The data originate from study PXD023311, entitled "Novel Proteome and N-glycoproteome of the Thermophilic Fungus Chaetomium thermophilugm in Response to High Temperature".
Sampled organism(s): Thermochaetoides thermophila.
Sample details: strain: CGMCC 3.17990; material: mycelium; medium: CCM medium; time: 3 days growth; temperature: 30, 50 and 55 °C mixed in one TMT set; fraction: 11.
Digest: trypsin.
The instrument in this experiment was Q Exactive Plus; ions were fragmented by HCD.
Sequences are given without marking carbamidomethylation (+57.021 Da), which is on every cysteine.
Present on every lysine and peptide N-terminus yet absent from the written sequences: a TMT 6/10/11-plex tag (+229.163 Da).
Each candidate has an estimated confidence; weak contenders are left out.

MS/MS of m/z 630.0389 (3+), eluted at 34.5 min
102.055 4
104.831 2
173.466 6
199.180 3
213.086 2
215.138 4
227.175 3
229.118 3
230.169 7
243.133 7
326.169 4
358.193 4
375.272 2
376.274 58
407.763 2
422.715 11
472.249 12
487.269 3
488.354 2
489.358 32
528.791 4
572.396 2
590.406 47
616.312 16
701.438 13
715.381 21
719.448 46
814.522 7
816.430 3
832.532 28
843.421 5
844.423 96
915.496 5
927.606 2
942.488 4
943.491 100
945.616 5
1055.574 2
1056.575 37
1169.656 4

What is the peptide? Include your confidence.
QEEVEVILETLK
P(correct): 99%

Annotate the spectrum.
imm E = 102.055, internal IL-CO = 199.180, internal TL = 215.138, internal IL = 227.175, internal EV = 229.118, whole tag = 230.169, internal LE = 243.133, y1 = 376.274, y5-H2O(2+) = 407.763, b2 = 487.269, y2 = 489.358, y3-H2O = 572.396, y3 = 590.406, b3 = 616.312, y4-H2O = 701.438, b4 = 715.381, y4 = 719.448, y5-H2O = 814.522, a5 = 816.430, y5 = 832.532, b5 = 844.423, a6 = 915.496, y6-H2O = 927.606, b6 = 943.491, y6 = 945.616, b7 = 1056.575, b8 = 1169.656

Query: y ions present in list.
y1, y2, y3, y4, y5 and y6.

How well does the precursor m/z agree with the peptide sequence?
The theoretical m/z is 630.0396, which gives an error of -1.1 ppm.

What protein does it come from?
26S proteasome regulatory subunit RPN1 (CTHT_0033320, G0S5K9, Chaetomium thermophilum), residues 579 to 590.

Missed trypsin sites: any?
No, none.